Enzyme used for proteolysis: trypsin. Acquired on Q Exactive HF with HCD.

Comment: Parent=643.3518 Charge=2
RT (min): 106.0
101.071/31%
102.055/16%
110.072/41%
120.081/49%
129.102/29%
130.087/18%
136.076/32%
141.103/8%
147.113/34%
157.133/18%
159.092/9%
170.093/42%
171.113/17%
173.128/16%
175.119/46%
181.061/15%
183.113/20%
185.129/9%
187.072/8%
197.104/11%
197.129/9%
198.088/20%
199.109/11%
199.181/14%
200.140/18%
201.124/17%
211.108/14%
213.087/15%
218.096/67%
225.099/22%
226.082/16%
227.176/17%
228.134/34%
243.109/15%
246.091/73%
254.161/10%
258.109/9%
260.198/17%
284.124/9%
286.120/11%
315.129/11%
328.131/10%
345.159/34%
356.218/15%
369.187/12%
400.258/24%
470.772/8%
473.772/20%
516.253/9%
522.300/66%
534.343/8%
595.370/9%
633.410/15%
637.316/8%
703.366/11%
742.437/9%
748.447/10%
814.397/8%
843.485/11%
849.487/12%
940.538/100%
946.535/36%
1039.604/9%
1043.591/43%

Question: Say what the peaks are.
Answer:
m/z 175.119: y1
m/z 534.343: y4
m/z 633.410: y5
m/z 849.487: y7
m/z 946.535: y8
m/z 473.772: y8²⁺
m/z 1043.591: y9
m/z 522.300: y9²⁺
m/z 243.109: b2
m/z 225.099: b2-H2O
m/z 226.082: b2-NH3
m/z 101.071: a1
m/z 120.081: immonium F

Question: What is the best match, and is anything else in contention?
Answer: QNPPTDVVFLR
Probability: 99%

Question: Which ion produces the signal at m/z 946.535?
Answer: The annotation at m/z 946.535 is y8, which stands for the last 8 residues (PTDVVFLR), charge 1+.

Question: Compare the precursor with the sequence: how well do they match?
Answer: Using the theoretical m/z of 643.3486, one obtains an error of +5.0 ppm.

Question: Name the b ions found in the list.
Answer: b2.

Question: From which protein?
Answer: Inositol 1,4,5-trisphosphate receptor itr-1 (itr-1, Q9Y0A1, Caenorhabditis elegans), residues 347 to 357.